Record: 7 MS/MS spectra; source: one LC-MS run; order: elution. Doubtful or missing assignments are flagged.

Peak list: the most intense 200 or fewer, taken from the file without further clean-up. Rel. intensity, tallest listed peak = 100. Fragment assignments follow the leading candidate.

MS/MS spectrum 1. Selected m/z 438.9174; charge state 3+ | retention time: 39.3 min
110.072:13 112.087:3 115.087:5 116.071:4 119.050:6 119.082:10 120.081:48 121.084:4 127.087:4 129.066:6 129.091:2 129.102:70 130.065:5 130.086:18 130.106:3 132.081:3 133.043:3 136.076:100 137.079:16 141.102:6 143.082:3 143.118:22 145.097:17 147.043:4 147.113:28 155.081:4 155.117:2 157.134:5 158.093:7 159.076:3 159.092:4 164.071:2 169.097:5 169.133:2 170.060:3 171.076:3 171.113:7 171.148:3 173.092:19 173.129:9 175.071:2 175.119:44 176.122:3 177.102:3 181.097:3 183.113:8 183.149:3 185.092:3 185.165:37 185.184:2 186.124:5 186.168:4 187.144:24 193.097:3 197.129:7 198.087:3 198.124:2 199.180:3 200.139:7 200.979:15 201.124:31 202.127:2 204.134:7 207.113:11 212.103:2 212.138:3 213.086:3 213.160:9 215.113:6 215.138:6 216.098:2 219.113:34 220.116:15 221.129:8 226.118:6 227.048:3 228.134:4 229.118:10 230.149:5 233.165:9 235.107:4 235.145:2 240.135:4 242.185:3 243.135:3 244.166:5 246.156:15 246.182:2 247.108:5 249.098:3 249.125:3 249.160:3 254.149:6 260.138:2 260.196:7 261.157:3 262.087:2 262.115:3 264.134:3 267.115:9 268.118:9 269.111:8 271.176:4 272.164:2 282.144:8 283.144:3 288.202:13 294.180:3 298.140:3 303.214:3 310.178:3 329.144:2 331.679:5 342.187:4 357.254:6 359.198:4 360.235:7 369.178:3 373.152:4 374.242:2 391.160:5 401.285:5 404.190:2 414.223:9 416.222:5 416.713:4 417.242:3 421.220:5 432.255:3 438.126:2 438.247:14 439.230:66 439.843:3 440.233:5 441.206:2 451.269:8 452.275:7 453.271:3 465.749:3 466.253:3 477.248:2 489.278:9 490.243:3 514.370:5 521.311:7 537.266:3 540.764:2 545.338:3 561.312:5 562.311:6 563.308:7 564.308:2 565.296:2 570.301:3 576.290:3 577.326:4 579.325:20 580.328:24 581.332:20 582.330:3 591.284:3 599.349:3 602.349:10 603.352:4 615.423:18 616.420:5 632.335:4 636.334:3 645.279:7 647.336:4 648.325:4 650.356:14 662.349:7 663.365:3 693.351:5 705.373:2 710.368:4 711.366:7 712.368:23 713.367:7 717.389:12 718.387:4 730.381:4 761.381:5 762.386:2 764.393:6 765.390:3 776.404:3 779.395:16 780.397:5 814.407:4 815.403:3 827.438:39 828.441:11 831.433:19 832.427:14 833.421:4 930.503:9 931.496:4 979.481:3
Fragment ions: nothing assigned
Sequences that fit: no peptide assigned

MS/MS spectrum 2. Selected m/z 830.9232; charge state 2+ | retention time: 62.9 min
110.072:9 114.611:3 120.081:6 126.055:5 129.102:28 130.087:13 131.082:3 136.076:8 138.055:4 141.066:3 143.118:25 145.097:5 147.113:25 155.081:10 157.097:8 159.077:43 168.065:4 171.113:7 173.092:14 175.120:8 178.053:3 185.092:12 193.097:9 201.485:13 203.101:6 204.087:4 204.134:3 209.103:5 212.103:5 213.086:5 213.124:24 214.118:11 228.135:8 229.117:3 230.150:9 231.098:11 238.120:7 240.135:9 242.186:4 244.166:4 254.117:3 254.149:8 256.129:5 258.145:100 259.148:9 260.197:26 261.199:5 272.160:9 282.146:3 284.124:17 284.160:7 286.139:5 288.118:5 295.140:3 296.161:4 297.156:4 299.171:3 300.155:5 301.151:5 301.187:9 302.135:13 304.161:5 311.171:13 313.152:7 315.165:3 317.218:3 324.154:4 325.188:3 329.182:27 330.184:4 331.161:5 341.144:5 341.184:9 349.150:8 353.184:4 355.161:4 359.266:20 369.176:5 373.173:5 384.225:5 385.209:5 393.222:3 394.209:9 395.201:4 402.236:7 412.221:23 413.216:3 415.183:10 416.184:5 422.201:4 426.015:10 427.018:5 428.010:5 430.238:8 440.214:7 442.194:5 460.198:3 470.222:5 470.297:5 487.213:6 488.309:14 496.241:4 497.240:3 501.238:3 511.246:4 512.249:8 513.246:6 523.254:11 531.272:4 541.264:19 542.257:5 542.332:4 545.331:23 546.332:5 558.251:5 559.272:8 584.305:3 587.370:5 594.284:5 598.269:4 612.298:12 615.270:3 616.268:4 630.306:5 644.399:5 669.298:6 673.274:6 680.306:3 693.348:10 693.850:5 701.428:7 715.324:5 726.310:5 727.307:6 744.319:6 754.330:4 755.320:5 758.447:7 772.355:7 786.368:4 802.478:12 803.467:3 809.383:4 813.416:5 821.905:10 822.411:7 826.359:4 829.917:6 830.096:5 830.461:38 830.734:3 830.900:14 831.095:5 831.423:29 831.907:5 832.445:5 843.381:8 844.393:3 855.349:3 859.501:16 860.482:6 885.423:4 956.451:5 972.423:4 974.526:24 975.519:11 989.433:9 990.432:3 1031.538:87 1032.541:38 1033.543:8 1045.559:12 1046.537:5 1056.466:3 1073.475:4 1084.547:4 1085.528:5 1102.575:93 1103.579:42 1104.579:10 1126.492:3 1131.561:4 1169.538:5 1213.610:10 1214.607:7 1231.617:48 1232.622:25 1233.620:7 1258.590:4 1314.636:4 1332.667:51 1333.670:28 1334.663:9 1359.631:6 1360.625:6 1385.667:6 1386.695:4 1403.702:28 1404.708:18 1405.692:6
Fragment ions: 258.145: b3, 1102.575: y10, 1031.538: y9, 1332.667: y12, 1231.617: y11, 159.077: b2, 1103.579: y10 isotope, 1032.541: y9 isotope, 1403.702: y13, 129.102: y1-H2O, 1333.670: y12 isotope, 329.182: b4, 260.197: y2, 147.113: y1, 1232.622: y11 isotope, 143.118: int(VA-CO), 974.526: y8, 412.221: b5-H2O, 545.331: y4, 359.266: y3, 541.264: b6-H2O, 1404.708: y13 isotope, 284.124: int(ATE-H2O), 173.092: int(AT), 302.135: int(ATE), 311.171: b4-H2O, 130.087: y1-NH3, 612.298: b7-H2O, 214.118: int(NV), 231.098: int(TE), 1104.579: y10 2nd isotope, 693.348: y13-H2O++, 155.081: int(AT-H2O), 1213.610: y11-H2O, 259.148: b3 isotope, 230.150: a3, 1334.663: y12 2nd isotope, 301.187: a4, 240.135: b3-H2O, 272.160: int(VAT), 157.097: int(GV), 228.135: int(GVA), 1033.543: y9 2nd isotope, 559.272: b6, 254.149: int(VAT-H2O), 171.113: int(VA), 758.447: y6, 1233.620: y11 2nd isotope, 1214.607: y11-H2O isotope, 203.101: int(TE-CO), 693.850: y13-H2O++ isotope, 644.399: y5, 630.306: b7, 145.097: int(AT-CO), 385.209: int(VE[+57.0215]V), 261.199: y2 isotope, 546.332: y4 isotope, 373.173: int(ATEA), 213.086: int(TE-H2O), 286.139: int(VE[+57.0215]), 297.156: int(TNV-H2O), 242.186: y2-H2O, 330.184: b4 isotope, 131.082: a2, 315.165: int(TNV), 141.066: b2-H2O
Sequences that fit:
#1 TGVATEAGDTNVE[+57.0215]VLK (0.70)

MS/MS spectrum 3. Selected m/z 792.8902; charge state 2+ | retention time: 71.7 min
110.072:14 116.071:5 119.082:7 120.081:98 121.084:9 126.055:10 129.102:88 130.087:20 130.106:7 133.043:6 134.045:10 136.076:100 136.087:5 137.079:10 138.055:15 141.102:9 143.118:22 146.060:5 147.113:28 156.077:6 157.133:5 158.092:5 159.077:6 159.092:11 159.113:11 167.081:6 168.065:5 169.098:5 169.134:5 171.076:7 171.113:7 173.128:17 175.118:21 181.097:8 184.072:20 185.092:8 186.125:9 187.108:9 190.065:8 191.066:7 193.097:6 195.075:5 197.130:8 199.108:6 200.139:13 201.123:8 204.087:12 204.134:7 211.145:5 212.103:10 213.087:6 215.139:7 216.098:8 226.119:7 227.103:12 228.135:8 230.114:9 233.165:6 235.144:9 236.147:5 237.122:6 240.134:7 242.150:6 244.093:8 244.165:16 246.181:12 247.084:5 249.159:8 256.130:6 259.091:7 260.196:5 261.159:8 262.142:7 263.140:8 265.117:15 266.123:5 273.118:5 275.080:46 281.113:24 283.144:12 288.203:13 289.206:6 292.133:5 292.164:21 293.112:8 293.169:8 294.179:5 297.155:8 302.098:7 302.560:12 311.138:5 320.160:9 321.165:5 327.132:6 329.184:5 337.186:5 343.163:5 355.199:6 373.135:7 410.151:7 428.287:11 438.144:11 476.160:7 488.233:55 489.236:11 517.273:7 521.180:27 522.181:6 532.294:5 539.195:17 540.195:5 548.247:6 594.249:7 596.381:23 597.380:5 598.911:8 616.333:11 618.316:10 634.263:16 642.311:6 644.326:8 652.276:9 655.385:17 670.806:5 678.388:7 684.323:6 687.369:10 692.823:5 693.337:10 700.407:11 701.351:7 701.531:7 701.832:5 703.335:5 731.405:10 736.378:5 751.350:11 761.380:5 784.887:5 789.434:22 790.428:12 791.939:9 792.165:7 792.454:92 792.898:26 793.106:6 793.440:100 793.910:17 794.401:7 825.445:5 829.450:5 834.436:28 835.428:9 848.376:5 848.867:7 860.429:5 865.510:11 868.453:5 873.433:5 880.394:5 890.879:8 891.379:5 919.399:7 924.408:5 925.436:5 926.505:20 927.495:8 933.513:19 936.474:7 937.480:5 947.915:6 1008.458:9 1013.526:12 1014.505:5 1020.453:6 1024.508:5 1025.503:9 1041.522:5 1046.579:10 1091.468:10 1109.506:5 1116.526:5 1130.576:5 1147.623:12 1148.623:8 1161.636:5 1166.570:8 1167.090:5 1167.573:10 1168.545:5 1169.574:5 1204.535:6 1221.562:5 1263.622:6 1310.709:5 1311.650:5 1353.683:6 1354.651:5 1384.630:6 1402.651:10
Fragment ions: 136.076: imm(Y), 120.081: imm(F), 129.102: y1-H2O, 488.233: y4, 275.080: b2, 147.113: y1, 834.436: y7, 521.180: b4-H2O, 130.087: y1-NH3, 933.513: y8, 539.195: b4, 634.263: b5-H2O, 1147.623: y10, 751.350: b6, 616.333: y5, 438.144: b3, 489.236: y4 isotope, 137.079: imm(Y) isotope, 687.369: y6, 1046.579: y9, 121.084: imm(F) isotope, 652.276: b5, 1148.623: y10 isotope, 190.065: a1, 262.142: y2, 130.106: y1-H2O isotope, 410.151: a3, 133.043: imm(C(cam)), 522.181: b4-H2O isotope, 355.199: int(KPE), 1310.709: y11, 337.186: int(KPE-H2O), 247.084: a2, 880.394: b7-H2O, 540.195: b4 isotope
Sequences that fit:
#1 [+57.0215]-C[+57.0215]GYTLVFAKPEDK (0.70)

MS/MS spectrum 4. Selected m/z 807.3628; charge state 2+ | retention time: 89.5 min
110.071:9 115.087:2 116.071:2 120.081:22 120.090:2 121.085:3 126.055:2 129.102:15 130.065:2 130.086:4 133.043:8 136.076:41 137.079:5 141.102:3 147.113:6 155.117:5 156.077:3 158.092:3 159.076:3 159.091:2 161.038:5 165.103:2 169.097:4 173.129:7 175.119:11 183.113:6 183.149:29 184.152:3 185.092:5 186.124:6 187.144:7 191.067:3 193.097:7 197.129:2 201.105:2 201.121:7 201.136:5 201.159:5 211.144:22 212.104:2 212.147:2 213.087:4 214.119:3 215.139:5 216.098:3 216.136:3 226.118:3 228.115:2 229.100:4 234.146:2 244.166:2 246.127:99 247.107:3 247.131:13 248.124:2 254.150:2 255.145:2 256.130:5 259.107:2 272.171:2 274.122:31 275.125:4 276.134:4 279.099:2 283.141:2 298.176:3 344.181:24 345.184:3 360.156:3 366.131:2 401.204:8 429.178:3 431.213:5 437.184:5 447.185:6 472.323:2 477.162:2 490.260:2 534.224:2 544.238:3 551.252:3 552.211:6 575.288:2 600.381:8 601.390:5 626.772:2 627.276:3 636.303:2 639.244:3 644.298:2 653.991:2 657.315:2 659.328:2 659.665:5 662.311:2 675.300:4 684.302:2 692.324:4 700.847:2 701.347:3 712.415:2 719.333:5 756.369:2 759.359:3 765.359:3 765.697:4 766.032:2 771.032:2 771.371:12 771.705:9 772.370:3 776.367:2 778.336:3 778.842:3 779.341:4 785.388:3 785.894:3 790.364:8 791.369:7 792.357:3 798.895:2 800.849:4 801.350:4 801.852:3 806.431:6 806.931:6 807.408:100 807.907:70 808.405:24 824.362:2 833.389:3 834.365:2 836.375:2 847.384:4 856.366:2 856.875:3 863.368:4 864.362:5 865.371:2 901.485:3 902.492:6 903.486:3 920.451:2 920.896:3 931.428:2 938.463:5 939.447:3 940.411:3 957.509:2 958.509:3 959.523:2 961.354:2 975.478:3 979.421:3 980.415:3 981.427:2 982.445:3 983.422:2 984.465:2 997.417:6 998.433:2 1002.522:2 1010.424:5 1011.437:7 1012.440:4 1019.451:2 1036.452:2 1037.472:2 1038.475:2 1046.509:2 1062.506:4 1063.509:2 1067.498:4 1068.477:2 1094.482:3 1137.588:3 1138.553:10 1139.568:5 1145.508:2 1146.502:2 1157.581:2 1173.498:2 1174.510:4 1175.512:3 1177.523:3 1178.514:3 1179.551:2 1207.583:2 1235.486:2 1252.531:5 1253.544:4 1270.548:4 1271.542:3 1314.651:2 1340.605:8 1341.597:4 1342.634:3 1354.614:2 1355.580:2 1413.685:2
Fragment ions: 246.127: a2, 136.076: imm(Y), 274.122: b2, 344.181: y3, 120.081: imm(F), 247.131: a2 isotope, 133.043: a1, 1340.605: y11, 552.211: b4, 137.079: imm(Y) isotope, 1252.531: b10-H2O, 437.184: b3, 431.213: y4, 1253.544: b10-H2O isotope, 847.384: y7, 1270.548: b10, 675.300: b11-H2O++, 1062.506: y9, 275.125: b2 isotope, 1271.542: b10 isotope, 345.184: y3 isotope, 975.478: y8, 639.244: b5, 298.176: int(SPI), 627.276: b10-H2O++ isotope, 121.085: imm(F) isotope, 626.772: b10-H2O++, 1063.509: y9 isotope, 684.302: b11++, 366.131: int(YDS)
Sequences that fit:
#1 C[+57.0215]IYDSKPD[+57.0215]FSPID (0.50)
#2 C[+57.0215]IYDSK[+57.0215]PDFSPID (0.15)
The site of the modification is ambiguous.

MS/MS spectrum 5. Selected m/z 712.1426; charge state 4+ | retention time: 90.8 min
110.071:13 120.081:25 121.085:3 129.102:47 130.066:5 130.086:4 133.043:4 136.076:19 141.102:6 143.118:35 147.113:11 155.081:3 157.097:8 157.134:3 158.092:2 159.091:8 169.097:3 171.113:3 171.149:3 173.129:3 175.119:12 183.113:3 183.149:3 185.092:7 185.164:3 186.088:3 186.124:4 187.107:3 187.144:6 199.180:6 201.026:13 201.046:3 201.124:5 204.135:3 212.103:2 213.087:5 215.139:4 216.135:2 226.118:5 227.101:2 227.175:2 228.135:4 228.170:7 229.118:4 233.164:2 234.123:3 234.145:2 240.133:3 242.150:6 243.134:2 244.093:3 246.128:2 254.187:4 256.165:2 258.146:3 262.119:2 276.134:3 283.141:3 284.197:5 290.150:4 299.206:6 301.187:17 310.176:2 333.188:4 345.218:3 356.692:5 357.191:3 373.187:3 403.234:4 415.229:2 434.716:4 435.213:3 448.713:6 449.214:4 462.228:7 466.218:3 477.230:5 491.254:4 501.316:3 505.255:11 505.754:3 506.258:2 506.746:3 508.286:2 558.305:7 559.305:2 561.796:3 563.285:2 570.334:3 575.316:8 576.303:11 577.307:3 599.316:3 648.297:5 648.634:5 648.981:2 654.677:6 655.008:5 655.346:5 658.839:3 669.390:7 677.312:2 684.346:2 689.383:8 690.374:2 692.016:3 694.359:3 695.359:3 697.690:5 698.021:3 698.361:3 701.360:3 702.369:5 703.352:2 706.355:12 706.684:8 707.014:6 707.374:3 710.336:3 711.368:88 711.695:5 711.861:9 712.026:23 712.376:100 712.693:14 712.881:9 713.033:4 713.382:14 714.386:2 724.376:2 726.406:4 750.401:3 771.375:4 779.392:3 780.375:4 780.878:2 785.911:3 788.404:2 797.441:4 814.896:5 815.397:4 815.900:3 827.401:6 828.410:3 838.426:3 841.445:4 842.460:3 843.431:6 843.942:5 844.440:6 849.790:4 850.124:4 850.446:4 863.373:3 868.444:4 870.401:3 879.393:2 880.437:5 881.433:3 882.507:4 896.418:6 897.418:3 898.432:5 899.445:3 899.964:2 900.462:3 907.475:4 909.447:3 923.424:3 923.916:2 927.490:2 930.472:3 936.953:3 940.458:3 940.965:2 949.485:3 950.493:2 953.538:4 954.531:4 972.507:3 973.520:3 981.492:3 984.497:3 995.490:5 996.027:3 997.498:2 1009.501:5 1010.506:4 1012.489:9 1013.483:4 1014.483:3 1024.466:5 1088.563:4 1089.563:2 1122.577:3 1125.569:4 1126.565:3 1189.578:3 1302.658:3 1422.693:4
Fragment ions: 129.102: y1-H2O, 143.118: a1, 120.081: imm(F), 136.076: imm(Y), 576.303: y5, 147.113: y1, 689.383: y6, 558.305: int(PGAFGK), 141.102: b2-H2O++, 299.206: b2, 477.230: y4, 226.118: int(PGA), 850.124: y24+++ isotope, 130.086: y1-NH3, 1088.563: y10, 953.538: b9, 849.790: y24+++, 973.520: y9, 577.307: y5 isotope, 1302.658: y12, 171.113: b1, 276.134: int(GAF), 121.085: imm(F) isotope, 373.187: int(PGAF), 570.334: b11++, 1089.563: y10 isotope, 506.258: int(KYDV), 216.135: y2-H2O, 788.404: y14-H2O++, 559.305: int(PGAFGK) isotope, 234.145: y2
Sequences that fit:
#1 [+57.0215]-IKPGAFGKPSVLKYDVDGNLIVDQSK (0.35)

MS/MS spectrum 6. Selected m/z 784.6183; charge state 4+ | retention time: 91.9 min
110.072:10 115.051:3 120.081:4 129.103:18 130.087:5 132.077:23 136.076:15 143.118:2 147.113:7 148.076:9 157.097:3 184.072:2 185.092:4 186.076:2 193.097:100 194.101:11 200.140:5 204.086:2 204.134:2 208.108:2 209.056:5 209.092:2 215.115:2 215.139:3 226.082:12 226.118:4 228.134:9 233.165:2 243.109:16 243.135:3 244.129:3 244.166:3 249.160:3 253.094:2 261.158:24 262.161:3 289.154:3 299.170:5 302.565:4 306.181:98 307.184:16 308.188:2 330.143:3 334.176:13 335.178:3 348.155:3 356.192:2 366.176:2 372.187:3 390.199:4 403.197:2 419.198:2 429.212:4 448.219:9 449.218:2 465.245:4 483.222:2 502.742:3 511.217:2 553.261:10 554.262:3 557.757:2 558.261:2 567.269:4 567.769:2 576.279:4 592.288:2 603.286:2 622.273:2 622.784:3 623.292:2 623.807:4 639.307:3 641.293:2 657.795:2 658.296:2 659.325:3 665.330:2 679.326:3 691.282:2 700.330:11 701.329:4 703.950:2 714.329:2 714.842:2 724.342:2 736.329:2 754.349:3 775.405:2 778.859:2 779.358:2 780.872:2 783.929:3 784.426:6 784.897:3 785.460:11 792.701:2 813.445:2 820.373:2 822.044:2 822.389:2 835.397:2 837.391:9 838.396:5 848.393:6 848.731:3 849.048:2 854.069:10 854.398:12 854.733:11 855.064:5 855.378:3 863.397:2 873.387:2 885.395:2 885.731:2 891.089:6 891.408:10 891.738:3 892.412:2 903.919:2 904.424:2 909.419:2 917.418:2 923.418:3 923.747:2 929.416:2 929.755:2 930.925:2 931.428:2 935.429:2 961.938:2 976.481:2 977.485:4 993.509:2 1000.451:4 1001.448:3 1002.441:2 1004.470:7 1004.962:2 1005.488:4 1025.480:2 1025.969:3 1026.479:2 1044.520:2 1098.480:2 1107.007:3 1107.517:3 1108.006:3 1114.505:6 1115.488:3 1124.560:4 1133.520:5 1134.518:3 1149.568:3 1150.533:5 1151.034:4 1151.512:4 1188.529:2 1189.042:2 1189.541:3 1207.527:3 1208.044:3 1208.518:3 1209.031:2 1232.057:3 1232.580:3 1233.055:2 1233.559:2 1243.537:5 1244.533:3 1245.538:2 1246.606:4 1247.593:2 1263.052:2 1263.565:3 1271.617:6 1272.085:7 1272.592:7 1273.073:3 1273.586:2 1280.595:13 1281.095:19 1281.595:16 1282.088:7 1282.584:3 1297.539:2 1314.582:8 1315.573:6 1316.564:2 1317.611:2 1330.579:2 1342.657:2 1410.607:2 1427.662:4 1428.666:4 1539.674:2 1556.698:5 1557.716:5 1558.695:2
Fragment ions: 193.097: a1, 306.181: a2, 261.158: y2, 1281.095: y20++ isotope, 129.103: y1-H2O, 243.109: int(NQ), 1281.595: y20++ 2nd isotope, 307.184: a2 isotope, 136.076: imm(Y), 1280.595: y20++, 334.176: b2, 854.398: y20+++ isotope, 700.330: y5, 194.101: a1 isotope, 854.733: y20+++ 2nd isotope, 854.069: y20+++, 110.072: imm(H), 553.261: y4, 837.391: y6, 228.134: int(IN), 448.219: b3, 1314.582: y10, 1272.085: y20-NH3++, 147.113: y1, 1272.592: y20-NH3++ isotope, 1282.088: y20++ 3rd isotope, 1114.505: y8, 1556.698: y12, 1243.537: y9, 130.087: y1-NH3, 838.396: y6 isotope, 200.140: int(IN-CO), 855.064: y20+++ 3rd isotope, 701.329: y22++++, 576.279: b4, 120.081: imm(F), 1427.662: y11, 185.092: int(PS), 390.199: y3, 1000.451: y7, 226.118: int(QP), 1428.666: y11 isotope, 1107.517: y17++ isotope, 157.097: int(PS-CO), 1107.007: y17++, 1244.533: y9 isotope, 243.135: int(IE), 262.161: y2 isotope, 335.178: b2 isotope, 1232.057: y19++, 372.187: y3-H2O, 554.262: y4 isotope, 1001.448: y7 isotope, 244.129: y2-NH3, 215.139: int(IE-CO), 923.418: b7, 348.155: int(PSY), 330.143: int(PSY-H2O), 779.358: y12++ isotope, 356.192: int(INQ), 1025.480: y16++, 419.198: y6++, 558.261: b4-H2O, 903.919: y14++, 778.859: y12++, 366.176: int(DHI), 449.218: b3 isotope, 792.701: y18+++, 1539.674: y12-NH3, 641.293: y15+++, 820.373: y6-NH3, 1297.539: y10-NH3, 835.397: y13++, 1245.538: y9 2nd isotope, 557.757: y8++, 622.273: y9++, 658.296: y10++ isotope, 904.424: y14++ isotope, 253.094: int(DH), 657.795: y10++, 215.115: int(NQ-CO), 308.188: a2 2nd isotope, 511.217: int(PSYY), 714.329: y11++
Sequences that fit:
#1 [+57.0215]-YINQPSYYKDHIEIAENYHFYENK (0.70)

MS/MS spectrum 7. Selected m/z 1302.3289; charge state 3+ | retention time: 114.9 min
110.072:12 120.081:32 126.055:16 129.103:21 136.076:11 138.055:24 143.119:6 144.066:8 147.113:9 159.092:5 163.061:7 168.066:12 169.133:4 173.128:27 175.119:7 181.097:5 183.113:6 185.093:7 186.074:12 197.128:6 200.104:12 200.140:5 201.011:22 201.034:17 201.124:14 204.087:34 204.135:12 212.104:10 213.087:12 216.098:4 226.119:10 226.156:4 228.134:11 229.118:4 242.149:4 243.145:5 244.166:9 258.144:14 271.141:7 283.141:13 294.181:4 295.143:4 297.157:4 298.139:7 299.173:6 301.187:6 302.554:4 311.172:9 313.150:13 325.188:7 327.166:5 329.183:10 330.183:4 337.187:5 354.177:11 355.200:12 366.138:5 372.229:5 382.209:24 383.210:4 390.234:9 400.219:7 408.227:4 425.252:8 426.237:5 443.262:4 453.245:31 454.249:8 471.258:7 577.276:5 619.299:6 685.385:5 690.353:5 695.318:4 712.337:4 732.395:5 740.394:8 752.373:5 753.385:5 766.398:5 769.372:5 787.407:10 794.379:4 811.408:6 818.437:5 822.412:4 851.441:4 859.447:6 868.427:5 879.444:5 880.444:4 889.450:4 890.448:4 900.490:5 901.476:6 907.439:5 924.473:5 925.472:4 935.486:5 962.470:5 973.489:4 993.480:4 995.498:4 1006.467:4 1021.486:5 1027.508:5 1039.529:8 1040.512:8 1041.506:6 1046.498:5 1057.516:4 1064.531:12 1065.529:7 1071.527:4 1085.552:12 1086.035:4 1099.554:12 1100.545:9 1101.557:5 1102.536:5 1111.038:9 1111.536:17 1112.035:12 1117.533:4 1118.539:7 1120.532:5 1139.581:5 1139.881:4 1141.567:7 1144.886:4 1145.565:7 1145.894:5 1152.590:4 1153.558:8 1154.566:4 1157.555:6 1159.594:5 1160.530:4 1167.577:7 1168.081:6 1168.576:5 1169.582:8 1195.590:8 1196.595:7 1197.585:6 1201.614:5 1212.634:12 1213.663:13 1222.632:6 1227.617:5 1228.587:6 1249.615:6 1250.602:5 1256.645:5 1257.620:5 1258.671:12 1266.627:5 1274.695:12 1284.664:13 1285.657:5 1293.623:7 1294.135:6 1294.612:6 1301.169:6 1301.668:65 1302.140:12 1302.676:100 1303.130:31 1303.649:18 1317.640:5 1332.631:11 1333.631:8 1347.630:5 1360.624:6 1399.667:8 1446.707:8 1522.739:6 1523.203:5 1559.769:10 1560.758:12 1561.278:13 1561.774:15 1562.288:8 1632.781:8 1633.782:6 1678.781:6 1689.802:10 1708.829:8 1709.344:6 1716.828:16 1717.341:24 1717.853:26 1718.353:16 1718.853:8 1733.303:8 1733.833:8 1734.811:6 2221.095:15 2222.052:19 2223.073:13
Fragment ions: 120.081: imm(F), 453.245: b6-H2O, 173.128: a2, 1717.853: y30++ 2nd isotope, 1717.341: y30++ isotope, 382.209: b5-H2O, 129.103: y1-H2O, 1111.536: y20++ isotope, 1716.828: y30++, 1718.353: y30++ 3rd isotope, 2221.095: y20, 201.124: b2, 258.144: b3, 283.141: int(APN), 313.150: int(PNT), 1560.758: y27++, 110.072: imm(H), 200.104: int(GAA), 1112.035: y20++ 2nd isotope, 204.135: y2, 1064.531: y10, 228.134: int(VGA), 136.076: imm(Y), 354.177: int(AAPN), 1332.631: y12, 1559.769: y14, 329.183: b4, 147.113: y1, 1111.038: y20++, 390.234: y4, 311.172: b4-H2O, 1333.631: y12 isotope, 1446.707: y25-H2O++, 454.249: b6-H2O isotope, 1195.590: y11, 471.258: b6, 1065.529: y10 isotope, 1196.595: y11 isotope, 1167.577: y21++, 271.141: int(GAAA), 400.219: b5, 1168.081: y21++ isotope, 299.173: int(VGAA), 619.299: y6, 183.113: b2-H2O, 301.187: a4, 1227.617: y22-NH3++, 577.276: int(LYYH), 426.237: int(NTPL), 1168.576: y21++ 2nd isotope, 732.395: y7, 372.229: y4-H2O, 1102.536: y20-NH3++, 879.444: y8, 1317.640: y23++, 1057.516: b20-NH3++, 383.210: b5-H2O isotope, 880.444: y8 isotope, 443.262: a6, 330.183: b4 isotope
Sequences that fit:
#1 TVGAAAPNTPLLYYHIPSYTNVNIHMGQFLNDSVGK picked at isotope +2 (0.85)
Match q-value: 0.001; Source protein: N-acetylneuraminate lyase (GEV33_004744, A0A8J6LFD9); Order taken from the database: T1-V2, P7-T9, P10-Y13, Y14-H15, P17-V22, N23-I24, G27-Q28, N31-D32, S33-V34

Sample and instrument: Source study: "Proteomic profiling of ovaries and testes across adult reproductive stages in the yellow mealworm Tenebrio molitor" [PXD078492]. The analysed material came from Tenebrio molitor. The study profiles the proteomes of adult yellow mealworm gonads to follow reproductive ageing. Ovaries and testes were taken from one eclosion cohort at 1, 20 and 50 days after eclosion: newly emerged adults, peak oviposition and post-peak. Gonad proteins digested to peptides; EASY-nLC 1200 with C18 trap and 15 cm analytical column, 120-min gradient, Q Exactive HF, data-dependent acquisition. Sample conditions: material: ovary; time: 1 days post-eclosion. Proteolytic enzyme: trypsin. The instrument in this experiment was Q Exactive HF; ions were fragmented by HCD.